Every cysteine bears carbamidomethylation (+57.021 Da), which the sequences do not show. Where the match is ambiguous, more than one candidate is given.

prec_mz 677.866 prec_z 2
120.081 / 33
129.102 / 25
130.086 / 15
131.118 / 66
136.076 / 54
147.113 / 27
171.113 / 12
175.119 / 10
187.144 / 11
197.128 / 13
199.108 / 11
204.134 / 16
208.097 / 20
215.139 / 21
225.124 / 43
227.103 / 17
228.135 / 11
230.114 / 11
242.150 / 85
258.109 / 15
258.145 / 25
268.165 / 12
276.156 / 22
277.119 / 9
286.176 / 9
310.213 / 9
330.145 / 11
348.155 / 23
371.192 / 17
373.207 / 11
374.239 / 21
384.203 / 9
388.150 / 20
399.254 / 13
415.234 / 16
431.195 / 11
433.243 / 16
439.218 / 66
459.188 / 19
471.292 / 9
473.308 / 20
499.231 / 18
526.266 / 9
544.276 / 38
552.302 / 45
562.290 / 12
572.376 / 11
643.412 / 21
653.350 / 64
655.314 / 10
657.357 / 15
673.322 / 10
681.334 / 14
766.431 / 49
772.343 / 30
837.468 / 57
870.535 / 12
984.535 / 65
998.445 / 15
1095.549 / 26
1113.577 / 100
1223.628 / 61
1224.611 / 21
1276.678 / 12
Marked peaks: 120.081 -> imm F | 129.102 -> y1-H2O | 130.086 -> y1-NH3 | 136.076 -> imm Y | 147.113 -> y1 | 187.144 -> int. LT-CO | 197.128 -> int. LT-H2O | 215.139 -> int. LT | 225.124 -> b2-NH3 | 230.114 -> int. QE-CO | 242.150 -> b2 | 258.109 -> int. QE | 258.145 -> y2-H2O | 268.165 -> int. ALT-H2O | 276.156 -> y2 | 277.119 -> int. EF | 286.176 -> int. ALT | 330.145 -> int. EFA-H2O | 348.155 -> int. EFA | 371.192 -> b3 | 433.243 -> int. FALT | 439.218 -> y3 | 552.302 -> y4 | 653.350 -> y5 | 766.431 -> y6 | 837.468 -> y7 | 984.535 -> y8 | 1113.577 -> y9 | 1223.628 -> y10-H2O | 1224.611 -> y10-NH3
Proposed sequence: LQEFALTLYEK, very high
Modified residues: none; Molecular formula: C64H99N13O19; Share of listed intensity explained: 64%; Bond coverage: 9 of 10; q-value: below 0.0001; Protein match: Dynein regulatory complex subunit 4 (g.20179, A0A1B6GAD7); Measured neutral mass: 1353.717 Da; Order taken from the database: L1-Q2

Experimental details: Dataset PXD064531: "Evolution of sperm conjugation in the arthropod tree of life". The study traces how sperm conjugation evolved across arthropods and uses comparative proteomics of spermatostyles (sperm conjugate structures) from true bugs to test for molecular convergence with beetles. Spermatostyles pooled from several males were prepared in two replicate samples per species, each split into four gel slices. Enzymatic digestion was performed using trypsin. Mass spectrometer: Orbitrap Fusion Lumos.